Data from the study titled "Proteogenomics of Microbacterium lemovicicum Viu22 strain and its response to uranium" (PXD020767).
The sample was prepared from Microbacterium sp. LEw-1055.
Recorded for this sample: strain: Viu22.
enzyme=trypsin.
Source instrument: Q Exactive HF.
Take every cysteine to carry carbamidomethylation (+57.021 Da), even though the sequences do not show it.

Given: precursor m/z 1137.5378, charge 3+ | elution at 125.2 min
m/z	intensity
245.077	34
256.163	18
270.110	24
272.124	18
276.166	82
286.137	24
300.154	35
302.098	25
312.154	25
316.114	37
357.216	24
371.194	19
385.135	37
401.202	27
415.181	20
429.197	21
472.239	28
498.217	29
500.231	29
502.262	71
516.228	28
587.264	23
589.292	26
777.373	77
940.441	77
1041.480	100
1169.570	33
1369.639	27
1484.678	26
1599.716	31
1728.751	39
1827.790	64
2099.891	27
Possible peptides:
1) LDADTLAAIDEALGDVVEDDAEKTYSTSPETR (probable)
Modifications: none
Chemical formula: C143H228N36O60
Backbone bonds with an ion: 14 of 31
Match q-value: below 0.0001
Precursor neutral mass: 3409.592 Da
Ions assigned: {"internal DE": 245.077, "internal LAA": 256.163, "internal GDV": 272.124, "y2": 276.166, "internal LGD": 286.137, "b3": 300.154, "internal DAD": 302.098, "internal DEA": 316.114, "internal AAID": 371.194, "internal ADTL": 401.202, "b4": 415.181, "internal AIDE": 429.197, "b5-H2O": 498.217, "y4": 502.262, "b5": 516.228, "y5": 589.292, "y7": 777.373, "y8": 940.441, "y9": 1041.480, "y10": 1169.570, "y12": 1369.639, "y13": 1484.678, "y14": 1599.716, "y15": 1728.751}